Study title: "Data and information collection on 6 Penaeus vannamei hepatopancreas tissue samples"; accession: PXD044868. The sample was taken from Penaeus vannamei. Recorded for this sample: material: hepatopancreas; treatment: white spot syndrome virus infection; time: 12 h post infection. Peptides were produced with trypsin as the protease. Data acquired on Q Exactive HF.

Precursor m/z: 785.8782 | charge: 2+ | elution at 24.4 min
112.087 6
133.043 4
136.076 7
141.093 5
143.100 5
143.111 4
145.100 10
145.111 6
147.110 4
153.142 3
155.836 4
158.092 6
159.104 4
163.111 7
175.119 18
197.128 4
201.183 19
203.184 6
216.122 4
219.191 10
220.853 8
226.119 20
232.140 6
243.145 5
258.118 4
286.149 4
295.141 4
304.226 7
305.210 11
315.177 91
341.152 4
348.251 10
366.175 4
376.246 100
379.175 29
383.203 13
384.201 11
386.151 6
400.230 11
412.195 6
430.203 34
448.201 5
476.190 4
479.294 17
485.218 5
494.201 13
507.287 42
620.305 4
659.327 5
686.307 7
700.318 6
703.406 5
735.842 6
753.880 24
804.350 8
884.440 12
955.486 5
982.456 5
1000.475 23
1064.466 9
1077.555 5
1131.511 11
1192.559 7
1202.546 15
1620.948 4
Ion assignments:
376.246,b1
315.177,y3-CH4SO
507.287,b2
430.203,y4-CH4SO
379.175,y3
753.880,p-CH4SO++
175.119,y1
479.294,a2
494.201,y4
305.210,whole tag
1131.511,y11-CH4SO
348.251,a1
1064.466,y10
804.350,y8-CH4SO
1192.559,b9
112.087,immonium R-NH3
232.140,y2
158.092,y1-NH3
703.406,b4
1077.555,b8
476.190,y4-H2O
Candidates, best first:
  [iTRAQ8plex]-AMPVGTTDN[Deamidated]M[Oxidation]GR [99%]
Elemental formula: C56[13C]7H107N18[15N]O23S2 | Calculated monoisotopic mass: 1569.7434 Da | Error: -1.0 ppm | Cleavages seen: 7 of 11 | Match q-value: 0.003 | Neutral mass: 1569.742 Da